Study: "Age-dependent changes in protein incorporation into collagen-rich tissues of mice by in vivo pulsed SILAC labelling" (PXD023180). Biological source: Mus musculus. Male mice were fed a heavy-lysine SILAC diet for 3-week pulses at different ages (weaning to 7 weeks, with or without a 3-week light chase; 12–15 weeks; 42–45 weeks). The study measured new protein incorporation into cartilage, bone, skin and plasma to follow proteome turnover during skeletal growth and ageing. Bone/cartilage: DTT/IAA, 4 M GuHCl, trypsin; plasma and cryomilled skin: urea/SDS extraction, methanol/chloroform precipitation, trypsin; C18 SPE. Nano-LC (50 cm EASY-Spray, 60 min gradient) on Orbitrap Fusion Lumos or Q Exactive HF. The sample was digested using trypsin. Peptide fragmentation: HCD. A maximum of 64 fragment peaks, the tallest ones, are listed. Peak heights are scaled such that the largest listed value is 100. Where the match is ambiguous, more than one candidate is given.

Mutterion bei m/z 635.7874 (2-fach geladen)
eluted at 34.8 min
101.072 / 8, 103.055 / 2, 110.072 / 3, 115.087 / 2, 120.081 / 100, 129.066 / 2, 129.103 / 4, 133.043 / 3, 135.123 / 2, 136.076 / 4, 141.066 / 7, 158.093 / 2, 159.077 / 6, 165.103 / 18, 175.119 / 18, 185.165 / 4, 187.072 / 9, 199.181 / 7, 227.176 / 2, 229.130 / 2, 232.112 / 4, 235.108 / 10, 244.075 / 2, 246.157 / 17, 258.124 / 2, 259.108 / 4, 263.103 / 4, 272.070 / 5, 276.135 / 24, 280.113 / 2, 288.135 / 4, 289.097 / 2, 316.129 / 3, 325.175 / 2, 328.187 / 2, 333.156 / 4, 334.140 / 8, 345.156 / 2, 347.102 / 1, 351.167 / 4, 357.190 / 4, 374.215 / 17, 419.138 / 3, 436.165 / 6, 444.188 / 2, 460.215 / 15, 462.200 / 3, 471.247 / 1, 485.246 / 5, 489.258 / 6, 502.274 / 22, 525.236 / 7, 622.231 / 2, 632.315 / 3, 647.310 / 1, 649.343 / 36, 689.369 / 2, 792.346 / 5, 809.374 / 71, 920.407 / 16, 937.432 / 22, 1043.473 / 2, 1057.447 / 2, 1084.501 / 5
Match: ADFQC[+57.0215]FQQAR
How sure: 99%
Mass error: +3.3 ppm; Intensity explained: 76%; Bond coverage: 8 of 9; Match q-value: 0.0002; Neutral mass: 1269.560 Da; Order taken from the database: A1-D2
Peaks accounted for:
120.081,imm F
809.374,y6
649.343,y5
276.135,int. FQ
937.432,y7
502.274,y4
175.119,y1
374.215,y3
246.157,y2
920.407,y7-NH3
235.108,int. DF-CO
187.072,b2
334.140,b3
101.072,imm Q
159.077,a2
436.165,int. FQC[+57.0215]
792.346,y6-NH3
485.246,y4-NH3
1084.501,y8
357.190,y3-NH3
263.103,int. DF
133.043,imm C(cam)
316.129,b3-H2O
632.315,y5-NH3
462.200,b4
444.188,b4-H2O
622.231,b5
158.093,y1-NH3
289.097,int. QC[+57.0215]
325.175,y5^2+
229.130,y2-NH3